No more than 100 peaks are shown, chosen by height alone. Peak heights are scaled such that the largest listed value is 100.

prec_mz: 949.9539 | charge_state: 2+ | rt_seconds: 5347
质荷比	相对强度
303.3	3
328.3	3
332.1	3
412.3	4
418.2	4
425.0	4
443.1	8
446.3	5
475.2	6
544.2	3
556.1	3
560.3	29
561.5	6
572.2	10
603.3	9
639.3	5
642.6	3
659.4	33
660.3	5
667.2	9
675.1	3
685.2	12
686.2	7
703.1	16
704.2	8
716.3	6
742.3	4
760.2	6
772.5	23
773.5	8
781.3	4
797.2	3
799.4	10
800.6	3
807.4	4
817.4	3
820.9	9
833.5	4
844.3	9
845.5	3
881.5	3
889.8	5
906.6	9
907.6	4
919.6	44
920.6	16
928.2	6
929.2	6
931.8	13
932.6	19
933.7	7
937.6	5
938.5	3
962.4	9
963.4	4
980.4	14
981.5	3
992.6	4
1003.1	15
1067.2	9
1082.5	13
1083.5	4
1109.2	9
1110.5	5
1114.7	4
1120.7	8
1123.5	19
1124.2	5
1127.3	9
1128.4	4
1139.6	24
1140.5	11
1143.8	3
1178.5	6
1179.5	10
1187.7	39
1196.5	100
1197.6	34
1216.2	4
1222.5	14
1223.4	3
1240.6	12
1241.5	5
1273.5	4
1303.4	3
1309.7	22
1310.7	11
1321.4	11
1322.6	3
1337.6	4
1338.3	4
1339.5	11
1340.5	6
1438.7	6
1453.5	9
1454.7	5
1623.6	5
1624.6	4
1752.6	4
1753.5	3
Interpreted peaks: 446.3 y(4); 560.3 y(5); 659.4 y(6); 772.5 y(7); 919.6 y(8); 1082.5 y(9); 1139.6 y(10); 1196.5 y(11); 1309.7 y(12); 1438.7 y(13); 820.9 y(15)++; 703.1 b(6); 760.2 b(7); 817.4 b(8); 980.4 b(9); 1127.3 b(10); 1240.6 b(11); 1339.5 b(12); 1453.5 b(13); 1178.5 y(11)-H2O; 1179.5 y(11)-NH3; 328.3 b(3)-H2O; 443.1 b(4)-H2O; 572.2 b(5)-H2O; 685.2 b(6)-H2O; 742.3 b(7)-H2O; 799.4 b(8)-H2O; 962.4 b(9)-H2O; 1222.5 b(11)-H2O; 1321.4 b(12)-H2O; 675.1 a(6); 561.5 y(5) isotope; 660.3 y(6) isotope; 686.2 b(6)-H2O isotope; 704.2 b(6) isotope; 773.5 y(7) isotope; 920.6 y(8) isotope; 963.4 b(9)-H2O isotope; 981.5 b(9) isotope; 1083.5 y(9) isotope; 1128.4 b(10) isotope; 1140.5 y(10) isotope; 1197.6 y(11) isotope; 1223.4 b(11)-H2O isotope; 1241.5 b(11) isotope; 1310.7 y(12) isotope; 1322.6 b(12)-H2O isotope; 1340.5 b(12) isotope; 1454.7 b(13) isotope
Proposed sequence: EESDEIGGYFIVNGIEK
Match confidence: 99%
Modified residues: none
Chemical formula: C84H127N19O31
Theoretical neutral mass: 1897.8945 Da
Precursor error: -0.7 ppm
Cleavages seen: 11 of 16
Source protein: DNA-directed RNA polymerase I subunit RPA135 (RPA135, P22138)
Protein positions: 185-201
Taxon: Saccharomyces cerevisiae
Measured neutral mass: 1897.893 Da

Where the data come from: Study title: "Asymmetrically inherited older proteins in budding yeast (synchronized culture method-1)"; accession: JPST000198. Organism(s): Saccharomyces cerevisiae. Digest: trypsin. Which instrument? LTQ Orbitrap. Fragment m/z values are accurate only to about 0.5.